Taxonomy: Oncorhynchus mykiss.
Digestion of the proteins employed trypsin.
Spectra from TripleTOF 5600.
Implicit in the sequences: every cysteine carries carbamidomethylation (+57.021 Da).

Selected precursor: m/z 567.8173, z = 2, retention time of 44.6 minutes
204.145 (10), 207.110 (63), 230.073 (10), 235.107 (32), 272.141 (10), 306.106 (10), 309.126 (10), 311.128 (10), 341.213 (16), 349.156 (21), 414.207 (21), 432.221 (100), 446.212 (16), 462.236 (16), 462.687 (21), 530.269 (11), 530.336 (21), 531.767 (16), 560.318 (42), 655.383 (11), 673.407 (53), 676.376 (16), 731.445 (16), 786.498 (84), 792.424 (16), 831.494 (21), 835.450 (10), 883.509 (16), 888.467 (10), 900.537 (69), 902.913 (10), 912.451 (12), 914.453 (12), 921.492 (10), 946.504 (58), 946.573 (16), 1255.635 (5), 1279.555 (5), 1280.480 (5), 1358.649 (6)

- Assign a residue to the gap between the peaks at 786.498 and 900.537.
  A residue mass of 114.043, that of asparagine (N), matches the observed gap of 114.039.

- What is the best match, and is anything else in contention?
  AYNLLKPMGK, probability 99%

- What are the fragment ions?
  y4 (432.221), y7 (786.498), y8 (900.537), a2 (207.110), y6 (673.407), y5 (560.318), b2 (235.107), b3 (349.156), y8-NH3 (883.509), b4 (462.236)

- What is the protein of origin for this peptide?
  Vesicle amine transport 1 (LOC110538156, A0A8C7TE62), residues 283 to 292; it is shared, with other genes numbering 1.

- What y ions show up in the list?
  y4, y5, y6, y7 and y8.

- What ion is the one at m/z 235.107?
  The signal at m/z 235.107 is annotated b2: the first 2 residues (AY), charge 1+.